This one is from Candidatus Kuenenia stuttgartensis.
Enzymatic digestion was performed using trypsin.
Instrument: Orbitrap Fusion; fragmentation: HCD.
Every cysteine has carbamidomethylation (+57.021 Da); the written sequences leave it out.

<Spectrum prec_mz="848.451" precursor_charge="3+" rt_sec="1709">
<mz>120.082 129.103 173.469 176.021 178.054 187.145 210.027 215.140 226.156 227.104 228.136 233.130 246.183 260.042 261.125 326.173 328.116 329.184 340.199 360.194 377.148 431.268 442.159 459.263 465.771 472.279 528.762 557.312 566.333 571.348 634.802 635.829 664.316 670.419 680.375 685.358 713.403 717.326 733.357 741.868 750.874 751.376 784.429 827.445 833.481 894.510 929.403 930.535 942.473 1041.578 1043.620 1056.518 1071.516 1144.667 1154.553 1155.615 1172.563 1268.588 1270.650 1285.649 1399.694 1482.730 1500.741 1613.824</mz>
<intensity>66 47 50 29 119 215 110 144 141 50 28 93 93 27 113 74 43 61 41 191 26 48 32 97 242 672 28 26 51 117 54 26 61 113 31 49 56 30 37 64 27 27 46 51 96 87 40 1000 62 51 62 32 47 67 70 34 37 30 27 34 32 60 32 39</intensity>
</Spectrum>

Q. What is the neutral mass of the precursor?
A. The expression (m/z − 1.00728) × 3 evaluates to 2542.331 Da.

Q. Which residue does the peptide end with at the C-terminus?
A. Lysine (K).

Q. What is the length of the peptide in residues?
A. Peptide length = 23 residues.

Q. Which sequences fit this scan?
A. TLNPKPGSVFNDETIPYVVPEVK
Match probability: 99%
Lower-ranked matches: nothing close

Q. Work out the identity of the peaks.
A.
120.08 → immonium F
129.10 → y1-H2O
187.15 → a2
215.14 → b2
226.16 → internal PK
227.10 → internal PE
228.14 → internal LN
233.13 → internal PY-CO
246.18 → y2
261.13 → internal PY
326.17 → internal VPE
329.18 → b3
340.20 → internal NPK
360.19 → internal PYV
377.15 → internal FND
459.26 → internal PYVV
465.77 → y8(2+)
472.28 → y4
566.33 → internal PKPGSV
571.35 → y5
635.83 → b12(2+)
670.42 → y6
685.36 → internal PYVVPE
741.87 → b14-H2O(2+)
750.87 → b14(2+)
751.38 → b14(2+) M+1
833.48 → y7
894.51 → b9
930.54 → y8
1041.58 → b10
1043.62 → y9
1144.67 → y10
1155.62 → b11
1270.65 → b12
1399.69 → b13
1482.73 → b14-H2O
1500.74 → b14
1613.82 → b15

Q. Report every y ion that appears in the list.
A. y2, y4, y5, y6, y7, y8, y9 and y10.

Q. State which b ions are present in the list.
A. b2, b3, b9, b10, b11, b12, b13, b14 and b15.

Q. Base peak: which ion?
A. Assignment for m/z 930.535: y8, i.e. the last 8 residues (PYVVPEVK), charge 1+.